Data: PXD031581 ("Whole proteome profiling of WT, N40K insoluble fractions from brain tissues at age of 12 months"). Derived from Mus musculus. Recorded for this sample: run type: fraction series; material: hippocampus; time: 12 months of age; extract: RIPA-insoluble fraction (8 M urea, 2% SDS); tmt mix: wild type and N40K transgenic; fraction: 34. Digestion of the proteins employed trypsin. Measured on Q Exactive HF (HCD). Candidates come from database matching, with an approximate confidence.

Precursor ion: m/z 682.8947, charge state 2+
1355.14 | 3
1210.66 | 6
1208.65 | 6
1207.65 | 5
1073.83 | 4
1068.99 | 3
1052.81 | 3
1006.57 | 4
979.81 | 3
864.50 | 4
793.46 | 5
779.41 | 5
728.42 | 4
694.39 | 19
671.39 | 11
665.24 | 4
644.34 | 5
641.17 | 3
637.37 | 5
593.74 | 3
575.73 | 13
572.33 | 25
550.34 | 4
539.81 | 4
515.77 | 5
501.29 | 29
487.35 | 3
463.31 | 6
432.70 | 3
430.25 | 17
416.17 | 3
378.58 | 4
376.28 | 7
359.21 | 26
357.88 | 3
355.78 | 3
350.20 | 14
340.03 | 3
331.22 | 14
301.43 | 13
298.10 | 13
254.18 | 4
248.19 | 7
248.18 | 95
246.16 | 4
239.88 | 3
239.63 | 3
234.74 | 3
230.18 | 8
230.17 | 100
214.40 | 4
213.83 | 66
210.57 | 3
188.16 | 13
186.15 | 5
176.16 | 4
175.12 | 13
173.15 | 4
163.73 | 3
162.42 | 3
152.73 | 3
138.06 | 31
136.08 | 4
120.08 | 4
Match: [TMT6plex]-EAAAVGSSSK[TMT6plex] (0.99)
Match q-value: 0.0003
Protein match: Symplekin (Sympk, Q80X82)
Protein positions: 1247-1256
Measured neutral mass: 1363.775 Da
Annotation: 376.28 y1 +K[TMT6plex], 463.31 y2 +S, 550.34 y3 +S, 637.37 y4 +S, 694.39 y5 +G, 793.46 y6 +V, 864.50 y7 +A, 1006.57 y9 +AA, 359.21 b1 +[TMT6plex]-E, 430.25 b2 +A, 501.29 b3 +A, 572.33 b4 +A, 671.39 b5 +V, 728.42 b6 +G, 331.22 a1, 230.17 intact tag